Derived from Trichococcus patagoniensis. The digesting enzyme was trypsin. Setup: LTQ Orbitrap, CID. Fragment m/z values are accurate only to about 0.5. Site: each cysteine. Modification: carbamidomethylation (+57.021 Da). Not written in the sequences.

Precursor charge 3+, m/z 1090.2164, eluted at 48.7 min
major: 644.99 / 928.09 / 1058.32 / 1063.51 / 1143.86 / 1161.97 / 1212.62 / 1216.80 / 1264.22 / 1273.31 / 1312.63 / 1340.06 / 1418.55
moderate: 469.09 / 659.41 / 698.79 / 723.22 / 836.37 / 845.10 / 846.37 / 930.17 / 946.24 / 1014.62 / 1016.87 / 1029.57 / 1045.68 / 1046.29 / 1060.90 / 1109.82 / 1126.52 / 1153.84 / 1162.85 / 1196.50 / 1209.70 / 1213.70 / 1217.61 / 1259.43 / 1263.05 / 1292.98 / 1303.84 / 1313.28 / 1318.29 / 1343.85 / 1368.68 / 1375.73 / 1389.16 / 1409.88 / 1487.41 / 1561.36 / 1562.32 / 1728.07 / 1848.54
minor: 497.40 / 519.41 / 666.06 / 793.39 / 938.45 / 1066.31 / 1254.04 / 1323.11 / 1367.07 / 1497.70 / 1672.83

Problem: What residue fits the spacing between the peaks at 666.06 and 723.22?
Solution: Taking the difference yields 57.16, in agreement with glycine (G), residue mass 57.02.

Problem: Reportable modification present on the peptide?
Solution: Yes. To report: oxidation on M2 and oxidation on M25.

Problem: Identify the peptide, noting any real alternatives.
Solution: GM(ox)DIVIVTTANTDEESRELLTQLGM(ox)PFQK (0.99)

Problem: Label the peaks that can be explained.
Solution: 1418.55 y25^2+; 1312.63 y23^2+; 1273.31 b23^2+; 1143.86 b21-H2O^2+; 644.99 b6; 928.09 b9-H2O; 1212.62 y21^2+; 1216.80 b22^2+; 1161.97 y20^2+; 1375.73 b25^2+; 1561.36 b28^2+; 845.10 b8; 1126.52 y19^2+; 1046.29 b19^2+; 723.22 y6; 1263.05 y22^2+; 1292.98 b24-H2O^2+; 1848.54 b17; 836.37 y7 or y22-H2O^3+; 1254.04 y22-H2O^2+; 666.06 y5; 1497.70 b27^2+

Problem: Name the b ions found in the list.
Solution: b6, b8, b17, b19, b22, b23, b25, b27 and b28.

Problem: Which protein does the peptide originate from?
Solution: Large ribosomal subunit protein uL5 (rplE, A0A2T5IP92), residues 151 to 179.